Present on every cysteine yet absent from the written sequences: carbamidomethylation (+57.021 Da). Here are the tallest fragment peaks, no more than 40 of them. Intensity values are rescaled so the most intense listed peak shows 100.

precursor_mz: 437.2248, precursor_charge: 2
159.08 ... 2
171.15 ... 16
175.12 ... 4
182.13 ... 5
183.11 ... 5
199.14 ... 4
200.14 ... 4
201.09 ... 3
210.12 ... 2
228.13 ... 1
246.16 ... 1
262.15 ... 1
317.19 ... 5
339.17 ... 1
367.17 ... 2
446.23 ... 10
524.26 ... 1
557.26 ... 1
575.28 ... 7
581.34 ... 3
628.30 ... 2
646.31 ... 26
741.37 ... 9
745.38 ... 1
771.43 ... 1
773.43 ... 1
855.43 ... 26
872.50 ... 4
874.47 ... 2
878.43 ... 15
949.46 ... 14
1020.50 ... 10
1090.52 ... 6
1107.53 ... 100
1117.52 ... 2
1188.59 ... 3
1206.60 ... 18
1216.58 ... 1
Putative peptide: QVAEEAAR (0.99)
Modifications: none
Chemical formula: C35H60N12O14
Monoisotopic mass: 872.4352 Da
Error: -0.2 ppm
Matched intensity: 19%
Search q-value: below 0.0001
Source protein: Plectin (PLEC, Q15149)
Residues: 2412-2419
Organism: Homo sapiens
Order taken from the database: none
Interpreted peaks: 175.12 is y1, 246.16 is y2, 317.19 is y3, 446.23 is y4, 575.28 is y5, 646.31 is y6, 745.38 is y7, 228.13 is b2, 210.12 is b2-18, 200.14 is a2

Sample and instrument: Material from Homo sapiens was analysed. The sample: material: kidney glomeruli (laser-microdissected, FFPE biopsy); clinical group: membranous nephropathy. Proteolysis: trypsin. Acquired on Q Exactive.